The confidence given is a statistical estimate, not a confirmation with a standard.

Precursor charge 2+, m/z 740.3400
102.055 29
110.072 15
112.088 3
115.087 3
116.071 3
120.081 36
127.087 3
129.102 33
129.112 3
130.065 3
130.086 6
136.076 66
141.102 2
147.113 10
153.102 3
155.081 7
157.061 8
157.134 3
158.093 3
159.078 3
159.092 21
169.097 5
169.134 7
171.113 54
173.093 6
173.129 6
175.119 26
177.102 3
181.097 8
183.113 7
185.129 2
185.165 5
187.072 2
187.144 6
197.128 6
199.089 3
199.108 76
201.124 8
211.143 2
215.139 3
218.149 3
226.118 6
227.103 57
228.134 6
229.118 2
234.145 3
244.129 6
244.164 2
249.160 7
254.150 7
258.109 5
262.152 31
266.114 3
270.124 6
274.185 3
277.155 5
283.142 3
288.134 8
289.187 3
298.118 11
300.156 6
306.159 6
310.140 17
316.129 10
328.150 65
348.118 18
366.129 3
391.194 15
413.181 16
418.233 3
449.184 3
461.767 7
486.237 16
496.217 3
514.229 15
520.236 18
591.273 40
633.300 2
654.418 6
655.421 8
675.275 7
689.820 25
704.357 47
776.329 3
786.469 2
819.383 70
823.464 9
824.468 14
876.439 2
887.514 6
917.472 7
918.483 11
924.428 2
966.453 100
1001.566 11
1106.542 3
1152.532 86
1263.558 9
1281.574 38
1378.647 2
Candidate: TPEWFDLAEESR - almost certain
Modifications: none | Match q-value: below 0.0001 | Protein: Carbamoyltransferase family protein (MXAN_1288, Q1DCS8) | Neutral mass: 1478.665 Da
Assigned peaks:
| m/z | ion |
|---|---|
| 175.119 | y1 |
| 262.152 | y2 |
| 391.194 | y3 |
| 520.236 | y4 |
| 591.273 | y5 |
| 704.357 | y6 |
| 819.383 | y7 |
| 966.453 | y8 |
| 1152.532 | y9 |
| 1281.574 | y10 |
| 689.820 | y11(2+) |
| 199.108 | b2 |
| 328.150 | b3 |
| 514.229 | b4 |
| 776.329 | b6 |
| 158.093 | y1-NH3 |
| 1263.558 | y10-H2O |
| 181.097 | b2-H2O |
| 310.140 | b3-H2O |
| 496.217 | b4-H2O |
| 171.113 | a2 |
| 300.156 | a3 |
| 486.237 | a4 |
| 157.134 | int LA-CO |
| 185.129 | int LA |
| 201.124 | int DL-CO |
| 227.103 | int PE |
| 229.118 | int DL |
| 288.134 | int EW-CO |
| 298.118 | int EW-H2O |
| 316.129 | int EW |
| 413.181 | int PEW |
| 449.184 | int WFD |
| 675.275 | int PEWFD |
| 102.055 | imm E |
| 112.088 | imm R-NH3 |
| 120.081 | imm F |
| 159.092 | imm W |

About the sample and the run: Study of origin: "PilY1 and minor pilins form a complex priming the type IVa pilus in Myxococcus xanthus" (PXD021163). Origin (species): Myxococcus xanthus DK 1622. Proteins were digested with trypsin. Tandem mass spectra were obtained on Q Exactive.